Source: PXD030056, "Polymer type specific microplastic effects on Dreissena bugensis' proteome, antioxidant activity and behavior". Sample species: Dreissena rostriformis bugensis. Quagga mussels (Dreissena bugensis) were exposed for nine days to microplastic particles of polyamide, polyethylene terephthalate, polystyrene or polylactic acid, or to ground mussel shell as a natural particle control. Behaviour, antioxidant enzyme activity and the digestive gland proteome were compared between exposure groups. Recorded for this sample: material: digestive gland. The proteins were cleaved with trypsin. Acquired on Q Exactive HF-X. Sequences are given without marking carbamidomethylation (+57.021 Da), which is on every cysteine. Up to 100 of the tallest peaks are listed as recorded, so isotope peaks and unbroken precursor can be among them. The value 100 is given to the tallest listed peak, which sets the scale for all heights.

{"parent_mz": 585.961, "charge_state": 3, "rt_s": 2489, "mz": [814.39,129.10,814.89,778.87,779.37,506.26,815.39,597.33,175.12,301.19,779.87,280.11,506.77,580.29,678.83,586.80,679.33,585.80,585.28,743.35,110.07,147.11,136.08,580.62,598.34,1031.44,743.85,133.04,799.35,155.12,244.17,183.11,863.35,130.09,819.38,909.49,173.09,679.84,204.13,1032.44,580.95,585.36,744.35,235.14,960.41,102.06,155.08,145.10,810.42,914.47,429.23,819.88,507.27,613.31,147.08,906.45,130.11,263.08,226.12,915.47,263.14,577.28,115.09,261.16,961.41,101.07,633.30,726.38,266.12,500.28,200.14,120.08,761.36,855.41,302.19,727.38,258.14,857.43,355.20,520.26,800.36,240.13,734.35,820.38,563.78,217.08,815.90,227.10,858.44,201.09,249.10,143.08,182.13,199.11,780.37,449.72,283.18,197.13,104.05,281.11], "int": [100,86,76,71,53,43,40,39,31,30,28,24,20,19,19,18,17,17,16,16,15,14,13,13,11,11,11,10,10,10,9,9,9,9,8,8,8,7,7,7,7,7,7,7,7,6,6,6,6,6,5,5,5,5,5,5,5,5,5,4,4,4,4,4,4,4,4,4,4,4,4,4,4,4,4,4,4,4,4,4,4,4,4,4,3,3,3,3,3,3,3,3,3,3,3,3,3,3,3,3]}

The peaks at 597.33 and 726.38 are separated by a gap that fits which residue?
A gap of 129.05 fits glutamate (E), residue mass 129.04.

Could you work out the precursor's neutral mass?
1754.861 Da [(m/z − 1.00728) × 3].

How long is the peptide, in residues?
Residue count: 15.

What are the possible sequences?
KAAEMVDREEPPVER, probability 99%

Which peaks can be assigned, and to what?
[(102.06, "Imm-E"), (104.05, "Imm-M"), (115.09, "internal-AA-CO"), (143.08, "internal-AA"), (173.09, "internal-AE-CO"), (175.12, "y1"), (182.13, "b2-H2O"), (183.11, "b2-NH3"), (197.13, "internal-PV"), (199.11, "internal-EP-CO"), (200.14, "b2"), (201.09, "internal-AE"), (227.10, "internal-EP"), (500.28, "y4"), (506.26, "y8++"), (506.77, "y8++ M+1"), (563.78, "y9++"), (580.29, "precursor-NH3+++"), (580.62, "precursor-NH3+++ M+1"), (580.95, "precursor-NH3+++ M+2"), (597.33, "y5"), (598.34, "y5 M+1"), (613.31, "y10++"), (678.83, "y11++"), (679.33, "y11++ M+1"), (679.84, "y11++ M+2"), (726.38, "y6"), (727.38, "y6 M+1"), (734.35, "y12-H2O++"), (743.35, "y12++"), (743.85, "y12++ M+1"), (744.35, "y12++ M+2"), (778.87, "y13++"), (779.37, "y13++ M+1"), (779.87, "y13++ M+2"), (780.37, "y13++ M+3"), (814.39, "y14++"), (814.89, "y14++ M+1"), (815.39, "y14++ M+2"), (815.90, "y14++ M+3")]

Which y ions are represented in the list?
y1, y4, y5, y6, y8, y9, y10, y11, y12, y13 and y14.

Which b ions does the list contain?
b2.

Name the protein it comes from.
FERM domain-containing protein (DPMN_091496, A0A9D4R008, Dreissena polymorpha), residues 245 to 259; it is shared, with other genes numbering 1.

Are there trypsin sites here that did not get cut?
After K1 and R8; 2 in total.